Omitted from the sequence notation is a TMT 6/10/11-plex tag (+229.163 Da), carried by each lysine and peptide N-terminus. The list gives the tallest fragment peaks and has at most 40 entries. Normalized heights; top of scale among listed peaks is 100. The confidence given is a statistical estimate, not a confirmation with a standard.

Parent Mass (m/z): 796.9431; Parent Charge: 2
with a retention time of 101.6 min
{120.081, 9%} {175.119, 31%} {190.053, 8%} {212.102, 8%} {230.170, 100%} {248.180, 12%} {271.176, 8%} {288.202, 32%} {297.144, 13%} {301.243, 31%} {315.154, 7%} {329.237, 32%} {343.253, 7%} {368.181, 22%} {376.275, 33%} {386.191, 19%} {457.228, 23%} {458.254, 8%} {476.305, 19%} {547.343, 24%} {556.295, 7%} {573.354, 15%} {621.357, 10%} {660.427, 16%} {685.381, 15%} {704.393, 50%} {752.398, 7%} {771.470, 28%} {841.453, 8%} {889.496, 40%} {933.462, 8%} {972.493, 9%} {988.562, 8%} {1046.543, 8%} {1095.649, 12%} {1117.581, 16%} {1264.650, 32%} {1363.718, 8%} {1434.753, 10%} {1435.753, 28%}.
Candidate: VFALNDVTSELR, 0.99
Modified residues: only the fixed ones
Elemental formula: C68[13C]4H118N17[15N]O22
Calculated monoisotopic mass: 1591.8773 Da
Error: -3.5 ppm
Share of listed intensity explained: 59%
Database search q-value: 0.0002
From protein: Combover, isoform A (cmb, Q9VU76)
Protein positions: 591-602
Peak assignments: [(175.119, "y1 +R"), (288.202, "y2 +L"), (704.393, "y6"), (933.462, "y8 +ND"), (1046.543, "y9 +L"), (1117.581, "y10 +A"), (1264.650, "y11 +F"), (329.237, "b1 +V"), (476.305, "b2 +F"), (547.343, "b3 +A"), (660.427, "b4 +L"), (889.496, "b6 +ND"), (988.562, "b7 +V"), (271.176, "y2-NH3"), (301.243, "a1"), (120.081, "immonium F"), (230.170, "cleaved tag")]

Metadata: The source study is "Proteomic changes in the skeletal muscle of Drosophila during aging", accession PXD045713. This one is from Drosophila melanogaster. Conditions of this sample: run type: fraction series; strain: w1118; material: thorax (skeletal muscle), male; mixed conditions: age 1 week and 8 weeks; fraction: 2. The sample was digested using trypsin. Spectra from Orbitrap Fusion, fragmentation method HCD.